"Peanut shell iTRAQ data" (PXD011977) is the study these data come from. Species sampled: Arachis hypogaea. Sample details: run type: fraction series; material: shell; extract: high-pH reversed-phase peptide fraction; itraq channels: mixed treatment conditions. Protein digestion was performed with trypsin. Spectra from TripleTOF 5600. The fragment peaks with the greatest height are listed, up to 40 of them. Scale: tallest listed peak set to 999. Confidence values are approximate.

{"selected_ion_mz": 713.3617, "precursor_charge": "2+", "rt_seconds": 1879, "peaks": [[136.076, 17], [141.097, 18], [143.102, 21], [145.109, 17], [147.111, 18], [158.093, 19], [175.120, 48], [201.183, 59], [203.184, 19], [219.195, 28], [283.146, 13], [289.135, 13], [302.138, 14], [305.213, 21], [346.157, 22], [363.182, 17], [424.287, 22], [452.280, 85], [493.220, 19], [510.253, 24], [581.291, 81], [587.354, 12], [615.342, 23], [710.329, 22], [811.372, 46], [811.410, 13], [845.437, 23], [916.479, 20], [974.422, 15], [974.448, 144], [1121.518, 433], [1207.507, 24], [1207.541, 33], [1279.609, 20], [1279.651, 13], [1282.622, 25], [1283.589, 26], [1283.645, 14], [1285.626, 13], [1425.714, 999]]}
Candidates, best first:
* (+304.21)-FYTEAFGMR (99%)
Modifications: an iTRAQ 8-plex tag on the N-terminus | Elemental formula: C59[13C]7H96N15[15N]O17S | Calculated monoisotopic mass: 1424.7065 Da | Mass error: +1.6 ppm | Intensity explained: 67% | Bonds covered: 7 of 8 | From protein: Lactoylglutathione lyase (B4UWA1)
Interpreted peaks: 1425.714 (p) | 974.448 (y8) | 452.280 (b1) | 581.291 (y5) | 175.120 (y1) | 811.372 (y7) | 510.253 (y4) | 845.437 (b4) | 615.342 (b2) | 710.329 (y6) | 424.287 (a1) | 346.157 (y3-17) | 305.213 (cleaved tag) | 916.479 (b5) | 493.220 (y4-17) | 158.093 (y1-17) | 136.076 (immonium Y) | 363.182 (y3) | 302.138 (TEA internal) | 289.135 (y2-17) | 587.354 (a2)